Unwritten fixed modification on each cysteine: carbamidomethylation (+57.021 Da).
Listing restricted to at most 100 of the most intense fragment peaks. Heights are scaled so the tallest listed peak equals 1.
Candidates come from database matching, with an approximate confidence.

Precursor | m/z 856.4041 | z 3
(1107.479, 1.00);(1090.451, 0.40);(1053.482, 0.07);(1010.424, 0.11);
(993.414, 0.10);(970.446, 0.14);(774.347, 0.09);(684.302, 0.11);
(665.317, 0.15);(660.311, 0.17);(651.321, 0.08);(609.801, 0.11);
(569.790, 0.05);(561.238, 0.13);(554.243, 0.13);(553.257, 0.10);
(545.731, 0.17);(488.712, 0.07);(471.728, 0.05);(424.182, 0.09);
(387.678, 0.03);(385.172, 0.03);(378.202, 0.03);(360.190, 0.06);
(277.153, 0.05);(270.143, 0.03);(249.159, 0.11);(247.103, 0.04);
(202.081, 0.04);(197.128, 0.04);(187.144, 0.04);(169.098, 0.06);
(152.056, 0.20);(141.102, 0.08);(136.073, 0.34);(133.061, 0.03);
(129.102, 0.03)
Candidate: APTDDDKNIYLTLPPNDHVNSNN - 0.90
Mods: none | Calculated mass: 2566.1936 Da | Error: -1.2 ppm
Marked peaks:
1107.48 y10
1090.45 y10-NH3
136.07 Imm-Y
660.31 int. PPNDHV
545.73 y10-NH3^2+
665.32 b12-H2O^2+
970.45 b9
554.24 y10^2+
561.24 int. PPNDH
1010.42 y9
684.30 y6
249.16 int. IY-CO
424.18 int. PPND
141.10 a2
169.10 b2
360.19 int. YLT-H2O
277.15 int. IY
202.08 int. NS
247.10 y2
385.17 b4
270.14 b3
378.20 int. YLT
133.06 y1

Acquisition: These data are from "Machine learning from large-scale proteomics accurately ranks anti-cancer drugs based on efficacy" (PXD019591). The sample is from Homo sapiens. Sample conditions: material: cancer cell line. Enzyme used for proteolysis: trypsin. Acquisition was done on Q Exactive Plus.